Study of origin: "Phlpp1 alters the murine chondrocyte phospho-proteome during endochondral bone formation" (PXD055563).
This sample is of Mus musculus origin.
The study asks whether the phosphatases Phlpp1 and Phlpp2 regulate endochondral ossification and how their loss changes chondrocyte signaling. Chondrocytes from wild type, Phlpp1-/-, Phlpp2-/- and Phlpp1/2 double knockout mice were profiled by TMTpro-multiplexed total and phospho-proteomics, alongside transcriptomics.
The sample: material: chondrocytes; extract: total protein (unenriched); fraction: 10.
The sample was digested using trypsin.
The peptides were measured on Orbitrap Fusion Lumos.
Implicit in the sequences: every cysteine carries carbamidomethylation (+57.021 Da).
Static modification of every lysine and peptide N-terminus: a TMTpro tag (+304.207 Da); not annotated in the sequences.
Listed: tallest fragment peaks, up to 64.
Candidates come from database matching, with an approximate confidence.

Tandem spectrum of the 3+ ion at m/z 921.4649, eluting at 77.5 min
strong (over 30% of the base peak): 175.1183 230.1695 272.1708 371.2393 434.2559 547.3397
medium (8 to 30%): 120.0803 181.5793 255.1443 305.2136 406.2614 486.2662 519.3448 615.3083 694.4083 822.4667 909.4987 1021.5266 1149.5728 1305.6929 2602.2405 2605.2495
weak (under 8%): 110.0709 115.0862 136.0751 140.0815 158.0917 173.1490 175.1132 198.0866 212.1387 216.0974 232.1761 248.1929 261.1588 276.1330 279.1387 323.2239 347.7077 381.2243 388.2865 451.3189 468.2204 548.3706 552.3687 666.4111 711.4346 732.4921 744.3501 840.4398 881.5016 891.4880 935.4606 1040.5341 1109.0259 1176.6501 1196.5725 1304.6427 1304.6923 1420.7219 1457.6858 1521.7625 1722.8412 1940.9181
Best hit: EIFQSMSNTDEKEEDVPR, probability 99%
Modified residues: only the fixed ones | Formula: C105[13C]14H190N26[15N]4O42S | Calculated monoisotopic mass: 2761.3726 Da | Explained intensity: 71% | Backbone bonds with an ion: 16 of 17 | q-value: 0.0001 | Precursor neutral mass: 2761.373 Da | Order not fixed by the main ion series: S7-N8
Fragment matches: y3 = 371.24, b1 = 434.26, y1 = 175.12, y2 = 272.17, b2 = 547.34, y2-NH3 = 255.14, b3 = 694.41, b4 = 822.47, tag ion = 305.21, immonium F = 120.08, y4 = 486.27, y8 = 1305.69, b5 = 909.50, a1 = 406.26, y5 = 615.31, a2 = 519.34, y9 = 1420.72, y12 = 1722.84, y7 = 1176.65, y6 = 744.35, y1-NH3 = 158.09, a3 = 666.41, b5-H2O = 891.49, internal-FQ = 276.13, y14 = 1940.92, y10 = 1521.76, b10 = 1457.69, internal-QS-H2O = 198.09, a5 = 881.50, b15(2+) = 1196.57, b6 = 1040.53, internal-IF = 261.16, internal-QS = 216.10